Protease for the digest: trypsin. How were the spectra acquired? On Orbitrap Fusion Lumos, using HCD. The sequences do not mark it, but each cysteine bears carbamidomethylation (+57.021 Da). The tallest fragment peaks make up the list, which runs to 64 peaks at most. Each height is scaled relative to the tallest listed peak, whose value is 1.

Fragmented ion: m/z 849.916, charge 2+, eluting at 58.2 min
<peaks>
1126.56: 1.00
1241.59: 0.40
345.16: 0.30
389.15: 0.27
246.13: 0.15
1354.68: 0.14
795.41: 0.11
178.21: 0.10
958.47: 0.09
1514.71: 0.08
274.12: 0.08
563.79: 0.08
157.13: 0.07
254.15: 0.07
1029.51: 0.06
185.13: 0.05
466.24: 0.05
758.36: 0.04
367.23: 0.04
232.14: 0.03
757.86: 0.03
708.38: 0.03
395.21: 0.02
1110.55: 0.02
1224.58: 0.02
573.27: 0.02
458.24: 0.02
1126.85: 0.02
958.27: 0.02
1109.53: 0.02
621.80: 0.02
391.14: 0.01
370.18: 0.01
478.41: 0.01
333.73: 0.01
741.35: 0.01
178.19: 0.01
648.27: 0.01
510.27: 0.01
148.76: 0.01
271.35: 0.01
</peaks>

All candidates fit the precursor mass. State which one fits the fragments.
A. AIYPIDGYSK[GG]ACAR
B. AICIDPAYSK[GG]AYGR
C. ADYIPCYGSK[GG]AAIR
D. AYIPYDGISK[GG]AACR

Answer: B

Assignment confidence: 99%
Peak assignments: 157.13 [a2], 185.13 [b2], 232.14 [y2], 246.13 [internal-IC-CO], 274.12 [internal-IC], 345.16 [b3], 389.15 [internal-CID], 395.21 [y3], 458.24 [b4], 466.24 [y4], 563.79 [y9++], 573.27 [b5], 708.38 [y5], 741.35 [b7], 757.86 [y12++], 758.36 [y12++ isotope], 795.41 [y6], 958.47 [y7], 1029.51 [y8], 1109.53 [y9-NH3], 1126.56 [y9], 1241.59 [y10], 1354.68 [y11], 1514.71 [y12]